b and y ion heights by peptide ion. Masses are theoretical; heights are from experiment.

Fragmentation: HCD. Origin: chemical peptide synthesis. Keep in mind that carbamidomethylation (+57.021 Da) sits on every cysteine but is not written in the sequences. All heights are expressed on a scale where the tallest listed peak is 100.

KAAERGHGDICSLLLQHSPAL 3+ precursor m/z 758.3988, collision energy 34
132.102 20 y1+
200.139 8 b2+
203.139 20 y2+
300.192 100 y3+
375.704 13 b7++
387.224 24 y4+
404.215 5 b8++
461.728 100 b9++
518.270 34 b10++
524.283 18 y5+
556.320 7 b5+
598.285 29 b11++
641.802 42 b12++
698.344 70 b13++
750.401 14 b7+
754.886 74 b14++
811.428 30 b15++
875.457 34 b16++
922.449 43 b9+
943.986 8 b17++
987.502 13 b18++
1035.533 8 b10+
1238.656 5 y11+

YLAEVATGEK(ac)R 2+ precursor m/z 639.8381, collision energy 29
175.119 15 y1+
277.155 49 b2+
345.224 5 y2+
348.192 23 b3+
477.234 21 b4+
531.289 41 y4+
576.303 7 b5+
632.336 43 y5+
703.373 100 y6+
802.442 66 y7+
931.484 33 y8+
1002.521 84 y9+

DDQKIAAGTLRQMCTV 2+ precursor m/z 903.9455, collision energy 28
231.061 8 b2+
359.120 36 b3+
379.165 8 y3+
487.215 20 b4+
600.299 56 b5+
671.336 28 b6+
714.867 8 b13++
724.889 24 y13++
742.373 16 b7+
788.919 40 y14++
794.365 8 y6+
794.882 16 b14++
845.406 16 b15++
846.432 16 y15++
907.449 12 y7+
1008.497 8 y8+
1065.518 56 y9+
1136.555 52 y10+
1169.627 4 b11+
1207.592 100 y11+
1320.676 40 y12+

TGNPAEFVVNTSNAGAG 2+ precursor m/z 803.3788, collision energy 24
147.076 10 y2+
204.098 11 y3+
273.119 25 b3+
275.135 15 y4+
441.209 23 b5+
476.210 13 y6+
570.252 52 b6+
577.258 12 y7+
691.301 46 y8+
717.320 51 b7+
790.369 58 y9+
816.389 100 b8+
889.437 15 y10+
915.457 53 b9+
1029.500 14 b10+
1130.548 31 b11+
1402.660 13 b14+

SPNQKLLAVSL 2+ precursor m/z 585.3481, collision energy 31
132.102 25 y1+
185.092 5 b2+
219.134 100 y2+
299.135 1 b3+
318.202 6 y3+
334.690 2 b6++
389.239 2 y4+
391.232 4 b7++
426.751 11 b8++
427.194 12 b4+
476.285 8 b9++
519.801 4 b10++
541.832 5 y10++
555.289 9 b5+
668.373 18 b6+
743.503 3 y7+
781.457 19 b7+
852.494 58 b8+
951.562 37 b9+
985.604 4 y9+
1038.594 5 b10+

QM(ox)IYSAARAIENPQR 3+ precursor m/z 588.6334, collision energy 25
200.619 1 y3++
276.101 8 b2+
389.185 1 b3+
400.230 5 y3+
492.273 2 y8++
514.273 8 y4+
527.791 9 y9++
561.292 16 b10++
563.310 20 y10++
606.826 86 y11++
643.316 11 y5+
682.835 1 b12++
688.357 100 y12++
744.900 72 y13++
818.417 5 y14++

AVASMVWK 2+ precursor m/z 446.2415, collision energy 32
147.113 10 y1+
171.113 50 b2+
242.150 3 b3+
333.192 73 y2+
361.189 13 y6++
432.261 14 y3+
563.301 9 y4+
650.333 24 y5+
721.370 100 y6+
820.439 4 y7+

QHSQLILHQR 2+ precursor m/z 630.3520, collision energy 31
175.119 32 y1+
266.125 20 b2+
303.178 20 y2+
353.157 7 b3+
440.236 34 y3+
553.320 45 y4+
566.323 23 y9++
594.299 7 b5+
666.405 43 y5+
779.489 32 y6+
907.547 30 y7+
994.579 100 y8+

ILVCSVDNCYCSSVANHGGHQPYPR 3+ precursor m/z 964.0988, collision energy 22
227.175 82 b2+
326.244 32 b3+
486.274 15 b4+
532.288 8 y4+
573.307 10 b5+
581.779 4 y10++
617.297 8 y11++
672.375 12 b6+
753.863 8 y14++
787.402 15 b7+
833.879 10 y15++
911.448 7 y8+
915.410 25 y16++
995.426 19 y17++
1052.447 49 y18++
1109.961 90 y19++
1159.495 37 y20++
1203.011 100 y21++
1283.026 97 y22++
1332.560 57 y23++
1389.103 7 y24++

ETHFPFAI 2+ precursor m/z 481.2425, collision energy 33
132.102 100 y1+
203.139 51 y2+
368.156 59 b3+
515.225 69 b4+
612.278 20 b5+
759.346 33 b6+
830.383 29 b7+